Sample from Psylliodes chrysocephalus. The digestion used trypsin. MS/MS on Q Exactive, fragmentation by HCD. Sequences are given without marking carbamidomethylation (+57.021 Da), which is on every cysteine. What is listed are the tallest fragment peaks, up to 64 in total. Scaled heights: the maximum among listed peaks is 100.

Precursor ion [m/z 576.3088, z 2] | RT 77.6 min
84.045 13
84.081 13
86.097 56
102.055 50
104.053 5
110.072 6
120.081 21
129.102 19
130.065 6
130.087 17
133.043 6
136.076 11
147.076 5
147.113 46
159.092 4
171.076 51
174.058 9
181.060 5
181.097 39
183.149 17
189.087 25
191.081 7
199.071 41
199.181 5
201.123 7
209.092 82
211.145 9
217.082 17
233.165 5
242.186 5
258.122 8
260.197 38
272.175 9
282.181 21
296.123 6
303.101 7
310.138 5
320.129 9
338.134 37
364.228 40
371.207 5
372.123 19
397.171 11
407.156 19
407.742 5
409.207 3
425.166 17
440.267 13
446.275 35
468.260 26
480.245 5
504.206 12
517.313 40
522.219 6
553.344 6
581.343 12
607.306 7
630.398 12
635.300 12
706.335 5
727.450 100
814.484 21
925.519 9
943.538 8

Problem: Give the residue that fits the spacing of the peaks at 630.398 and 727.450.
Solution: The gap comes to 97.052. The residue that fits is proline (P), residue mass 97.053.

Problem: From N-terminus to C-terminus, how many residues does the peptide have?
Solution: It contains 10 residues.

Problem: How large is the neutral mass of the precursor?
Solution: That works out to 1150.603 Da: (m/z − 1.00728) × 2.

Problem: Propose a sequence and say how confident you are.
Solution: (-17.03)-QPESPLAWIK
Confidence: 0.99
Other contenders: none found

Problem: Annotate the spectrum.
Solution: 727.450 is y_6, 209.092 is b_2, 86.097 is immonium L/I, 102.055 is immonium E, 147.113 is y_1, 199.071 is int. ES-H2O, 364.228 is y_6++, 517.313 is y_4, 181.097 is a_2, 260.197 is y_2, 338.134 is b_3, 446.275 is y_3, 468.260 is int. PLAW, 189.087 is int. ES-CO, 814.484 is y_7, 282.181 is int. PLA, 407.156 is b_4-H2O, 129.102 is y_1-H2O, 425.166 is b_4, 183.149 is int. PL-CO, 217.082 is int. ES, 130.087 is y_1-NH3, 84.045 is a_1, 84.081 is immonium K-NH3, 581.343 is int. PLAWI, 504.206 is b_5-H2O, 630.398 is y_5, 635.300 is b_6, 397.171 is a_4, 925.519 is y_8-H2O, 211.145 is int. PL, 258.122 is int. AW, 607.306 is a_6, 191.081 is b_2-H2O, 522.219 is b_5, 310.138 is a_3, 706.335 is b_7, 407.742 is y_7++, 371.207 is int. LAW, 242.186 is y_2-H2O, 159.092 is immonium W

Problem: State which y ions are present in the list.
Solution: y1, y2, y3, y4, y5, y6 and y7.

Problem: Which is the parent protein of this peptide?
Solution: MARVEL domain-containing protein (PSYICH_LOCUS15511, A0A9P0DAA4), residues 29 to 38.